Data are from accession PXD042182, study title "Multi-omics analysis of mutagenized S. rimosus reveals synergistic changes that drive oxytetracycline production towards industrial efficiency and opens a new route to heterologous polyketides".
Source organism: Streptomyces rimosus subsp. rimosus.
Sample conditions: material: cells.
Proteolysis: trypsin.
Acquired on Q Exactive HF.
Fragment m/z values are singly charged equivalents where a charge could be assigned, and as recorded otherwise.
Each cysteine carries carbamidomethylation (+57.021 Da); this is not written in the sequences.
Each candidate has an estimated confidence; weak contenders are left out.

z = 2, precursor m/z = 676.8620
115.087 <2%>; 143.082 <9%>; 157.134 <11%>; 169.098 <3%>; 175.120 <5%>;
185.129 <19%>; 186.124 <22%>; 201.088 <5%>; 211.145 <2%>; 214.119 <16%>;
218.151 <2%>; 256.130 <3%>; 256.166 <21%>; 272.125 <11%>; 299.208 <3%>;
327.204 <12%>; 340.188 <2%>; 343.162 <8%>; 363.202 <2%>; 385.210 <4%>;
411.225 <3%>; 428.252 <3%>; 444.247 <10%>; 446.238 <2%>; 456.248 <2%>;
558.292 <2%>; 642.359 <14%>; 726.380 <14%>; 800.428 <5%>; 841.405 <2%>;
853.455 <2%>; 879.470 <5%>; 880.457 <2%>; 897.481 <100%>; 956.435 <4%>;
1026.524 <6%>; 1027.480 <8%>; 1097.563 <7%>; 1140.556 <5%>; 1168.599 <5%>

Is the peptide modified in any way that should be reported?
No, none.

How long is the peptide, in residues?
Number of residues: 14.

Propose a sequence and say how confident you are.
ALAAEPGTPVAAER
Confidence: 0.99

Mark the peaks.
115.087 internal AA-CO | 143.082 internal AA | 157.134 a2+ | 175.120 y1+ | 185.129 b2+ | 201.088 internal AE | 256.130 internal PGT | 256.166 b3+ | 272.125 internal AAE | 299.208 a4+ | 327.204 b4+ | 363.202 y7-H2O++ | 385.210 internal LAAE | 428.252 a5+ | 446.238 y4+ | 456.248 b5+ | 642.359 y6+ | 726.380 y7-NH3+ | 800.428 y8+ | 879.470 y9-H2O+ | 880.457 y9-NH3+ | 897.481 y9+ | 1026.524 y10+ | 1097.563 y11+ | 1168.599 y12+

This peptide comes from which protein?
Preprotein translocase subunit SecA (SRIMR7_19080, A0ABY3Z1X5), residues 138 to 151.

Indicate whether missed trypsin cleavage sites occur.
Missed sites: 0.

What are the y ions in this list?
y1, y4, y6, y8, y9, y10, y11 and y12.

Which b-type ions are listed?
b2, b3, b4 and b5.